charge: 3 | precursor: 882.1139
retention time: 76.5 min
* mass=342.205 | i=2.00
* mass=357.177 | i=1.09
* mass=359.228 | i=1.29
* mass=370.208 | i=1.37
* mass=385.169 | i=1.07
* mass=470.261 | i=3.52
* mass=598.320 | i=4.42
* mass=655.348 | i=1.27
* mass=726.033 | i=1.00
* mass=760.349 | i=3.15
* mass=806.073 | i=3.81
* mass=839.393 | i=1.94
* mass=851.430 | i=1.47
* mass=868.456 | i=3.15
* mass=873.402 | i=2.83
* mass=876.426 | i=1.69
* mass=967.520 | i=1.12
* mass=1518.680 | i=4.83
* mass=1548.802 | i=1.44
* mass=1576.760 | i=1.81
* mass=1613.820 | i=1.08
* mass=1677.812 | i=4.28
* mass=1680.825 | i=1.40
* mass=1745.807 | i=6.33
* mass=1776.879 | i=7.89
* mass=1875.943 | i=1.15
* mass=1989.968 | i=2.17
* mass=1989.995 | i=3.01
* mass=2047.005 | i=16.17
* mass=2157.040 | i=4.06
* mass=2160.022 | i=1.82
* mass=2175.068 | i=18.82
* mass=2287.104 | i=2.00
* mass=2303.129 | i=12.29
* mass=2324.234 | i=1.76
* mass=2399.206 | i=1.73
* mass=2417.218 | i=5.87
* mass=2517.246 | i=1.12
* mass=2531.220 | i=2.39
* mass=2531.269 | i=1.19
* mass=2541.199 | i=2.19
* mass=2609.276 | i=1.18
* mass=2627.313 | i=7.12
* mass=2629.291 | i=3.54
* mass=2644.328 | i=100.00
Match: IDIQQGNVVTQDM(+15.99)IDQLRPGMTR (0.55); or IDIQQGNVVTQDMIDQLRPGM(+15.99)TR (0.35)
Observed mass: 2643.320 Da
Annotation, assuming the first:
- 1576.76: y13+
- 1677.81: y14+
- 1776.88: y15+
- 1875.94: y16+
- 1990.00: y17+
- 2047.01: y18+
- 2175.07: y19+
- 2303.13: y20+
- 806.07: y21+++
- 2531.22: y22+
- 342.21: b3+
- 470.26: b4+
- 598.32: b5+
- 655.35: b6+
- 868.46: b8+
- 967.52: b9+
- 1613.82: y14-CH4SO+
- 2157.04: y19-H2O+
- 2399.21: y21-NH3+
- 851.43: b8-NH3+
- 876.43: precursor-NH3+++
- 2644.33: precursor+
- 357.18: int DIQ
- 370.21: int IQQ

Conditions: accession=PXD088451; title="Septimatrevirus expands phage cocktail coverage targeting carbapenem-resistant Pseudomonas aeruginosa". Digested with trypsin. Measured on timsTOF HT.